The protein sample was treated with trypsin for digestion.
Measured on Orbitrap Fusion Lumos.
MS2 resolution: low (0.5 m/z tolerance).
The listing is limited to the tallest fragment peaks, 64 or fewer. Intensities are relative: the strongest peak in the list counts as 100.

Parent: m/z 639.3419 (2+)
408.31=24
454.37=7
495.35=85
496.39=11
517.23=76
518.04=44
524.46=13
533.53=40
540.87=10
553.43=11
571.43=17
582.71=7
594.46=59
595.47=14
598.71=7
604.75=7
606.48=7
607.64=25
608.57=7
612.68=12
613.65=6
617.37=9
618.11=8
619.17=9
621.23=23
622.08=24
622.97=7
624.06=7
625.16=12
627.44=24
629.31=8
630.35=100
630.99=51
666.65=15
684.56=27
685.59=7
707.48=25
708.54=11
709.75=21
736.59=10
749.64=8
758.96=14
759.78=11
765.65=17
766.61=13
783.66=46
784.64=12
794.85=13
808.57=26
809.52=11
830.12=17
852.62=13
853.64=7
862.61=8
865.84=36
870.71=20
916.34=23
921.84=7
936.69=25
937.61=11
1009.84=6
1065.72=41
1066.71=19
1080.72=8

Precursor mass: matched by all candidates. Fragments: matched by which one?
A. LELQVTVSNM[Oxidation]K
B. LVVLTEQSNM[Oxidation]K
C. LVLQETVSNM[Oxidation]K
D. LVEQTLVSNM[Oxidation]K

D, namely LVEQTLVSNM[Oxidation]K. Series b and y, matched ions: 9 for A, 9 for B, 10 for C and 13 for D.

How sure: very strong, 99%
Identified fragments: y3 (408.31); y4 (495.35); y5 (594.46); y6 (707.48); y7 (808.57); y8 (936.69); y9 (1065.72); y9^2 (533.53); b5 (571.43); b6 (684.56); b7 (783.66); b8 (870.71); b5-H2O (553.43); b7-H2O (765.65); b8-H2O (852.62); precursor-H2O^2 (630.35); y4+i (496.39); y5+i (595.47); b6+i (685.59); y6+i (708.54); b7+i (784.64); y7+i (809.52); y8+i (937.61); y9+i (1066.71)